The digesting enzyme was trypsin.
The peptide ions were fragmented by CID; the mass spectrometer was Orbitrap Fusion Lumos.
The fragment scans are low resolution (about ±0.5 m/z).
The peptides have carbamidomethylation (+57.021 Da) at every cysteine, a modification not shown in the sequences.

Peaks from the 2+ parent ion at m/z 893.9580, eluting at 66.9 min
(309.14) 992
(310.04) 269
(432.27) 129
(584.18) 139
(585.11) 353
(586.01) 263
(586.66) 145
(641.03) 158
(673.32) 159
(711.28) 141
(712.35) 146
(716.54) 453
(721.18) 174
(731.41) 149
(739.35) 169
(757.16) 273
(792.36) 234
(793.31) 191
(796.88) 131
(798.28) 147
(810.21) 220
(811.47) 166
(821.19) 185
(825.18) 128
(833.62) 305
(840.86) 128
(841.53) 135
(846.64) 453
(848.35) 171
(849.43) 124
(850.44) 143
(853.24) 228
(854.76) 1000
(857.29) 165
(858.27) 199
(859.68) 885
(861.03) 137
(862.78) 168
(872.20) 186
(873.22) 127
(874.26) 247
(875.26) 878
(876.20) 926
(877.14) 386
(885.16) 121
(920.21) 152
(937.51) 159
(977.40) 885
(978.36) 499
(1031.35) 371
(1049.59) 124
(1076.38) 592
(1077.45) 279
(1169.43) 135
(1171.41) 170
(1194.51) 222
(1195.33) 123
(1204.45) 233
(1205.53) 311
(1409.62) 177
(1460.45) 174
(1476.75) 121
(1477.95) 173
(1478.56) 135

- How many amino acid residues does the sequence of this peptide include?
  Number of residues: 17.

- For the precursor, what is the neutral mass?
  1785.901 Da, from (m/z − 1.00728) × 2.

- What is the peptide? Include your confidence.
  EIINLQVGSCGNQIGGK
Reliability: 0.99

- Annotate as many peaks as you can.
  977.40 → y10
1076.38 → y11
978.36 → y10 13C
716.54 → y14^2+
833.62 → y8
1077.45 → y11 13C
792.36 → b7-18
1204.45 → y12
810.21 → b7
1171.41 → b11
937.51 → b9-17
673.32 → y7
920.21 → y9
850.44 → b8-17
711.28 → b6
885.16 → parent-18^2+

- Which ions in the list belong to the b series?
  b6, b7 and b11.

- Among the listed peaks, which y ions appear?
  y7, y8, y9, y10, y11, y12 and y14.

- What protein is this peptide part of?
  Tubulin beta chain (PIBRA_LOCUS461, A0A9P0WWP4, Pieris brassicae), residues 3 to 19.

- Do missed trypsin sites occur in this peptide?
  No site was missed.